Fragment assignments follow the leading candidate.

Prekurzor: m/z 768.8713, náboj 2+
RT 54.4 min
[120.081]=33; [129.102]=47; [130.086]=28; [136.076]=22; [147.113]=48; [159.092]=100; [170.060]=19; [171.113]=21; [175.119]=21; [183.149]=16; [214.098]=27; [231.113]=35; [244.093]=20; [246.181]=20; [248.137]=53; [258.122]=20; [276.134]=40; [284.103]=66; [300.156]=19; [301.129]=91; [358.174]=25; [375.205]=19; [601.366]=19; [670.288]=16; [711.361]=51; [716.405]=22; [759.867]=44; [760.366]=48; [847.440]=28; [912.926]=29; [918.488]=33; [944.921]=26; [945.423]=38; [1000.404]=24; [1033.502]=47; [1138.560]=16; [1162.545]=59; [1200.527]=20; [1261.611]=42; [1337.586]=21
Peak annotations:
147.113	y1+ +K
246.181	y2+ +V
601.366	y5+ +QQV
716.405	y6+ +D
847.440	y7+ +M
918.488	y8+ +A
1033.502	y9+ +D
1162.545	y10+ +E
1261.611	y11+ +V
276.134	b2+ +QF
375.205	b3+ +V
129.102	y1-H2O+
130.086	y1-NH3+
258.122	b2-H2O+
358.174	b3-NH3+
248.137	a2+
759.867	prec-H2O++
760.366	prec-NH3++
244.093	int. DQ
120.081	imm F
Candidates, best first:
- QFVEDAMDQQVVK - 99%
Modified residues: none
Molecular formula: C66H105N17O23S
Bonds covered: 9 of 12
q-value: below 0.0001
Precursor neutral mass: 1535.728 Da
Order not fixed by the main ion series: Q1-F2, Q9-V11

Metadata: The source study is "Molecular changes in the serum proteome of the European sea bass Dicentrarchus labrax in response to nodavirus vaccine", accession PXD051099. Origin (species): Dicentrarchus labrax. For digestion, trypsin was used. The spectra were recorded on Orbitrap Exploris 480.